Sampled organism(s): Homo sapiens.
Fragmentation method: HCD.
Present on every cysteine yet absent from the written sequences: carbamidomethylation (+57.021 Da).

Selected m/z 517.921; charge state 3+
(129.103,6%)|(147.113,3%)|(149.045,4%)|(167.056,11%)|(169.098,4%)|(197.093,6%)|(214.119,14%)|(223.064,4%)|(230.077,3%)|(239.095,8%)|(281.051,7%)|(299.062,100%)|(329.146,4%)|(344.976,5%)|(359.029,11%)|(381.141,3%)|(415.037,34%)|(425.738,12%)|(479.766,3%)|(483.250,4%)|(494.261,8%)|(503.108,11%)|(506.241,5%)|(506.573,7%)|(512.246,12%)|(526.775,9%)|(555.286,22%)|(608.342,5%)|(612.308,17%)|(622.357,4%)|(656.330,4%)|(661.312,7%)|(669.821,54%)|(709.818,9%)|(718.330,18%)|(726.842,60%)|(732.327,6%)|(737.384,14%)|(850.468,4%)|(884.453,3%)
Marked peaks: y1 147.11 | y4 494.26 | y5 622.36 | y6 737.38 | y7 884.45 | y9 2+ 526.78 | y10 2+ 555.29 | y11 2+ 612.31 | y12 2+ 669.82 | y13 2+ 726.84 | b2 214.12 | b3 329.15 | y1-H2O 129.10 | y12-NH3 2+ 661.31 | y13-NH3 2+ 718.33 | b2-NH3 197.09 | parent-NH3 3+ 512.25 | int. PA 169.10 | int. ND 230.08
Proposed sequence: VNDNGPAFDKPSYK, very high, 99%
Elemental formula: C69H102N18O23
Theoretical neutral mass: 1550.7365 Da
Share of listed intensity explained: 51%
Cleavages seen: 10 of 13
From protein: Protocadherin alpha-12 (PCDHA12, Q9UN75)
Measured neutral mass: 1550.741 Da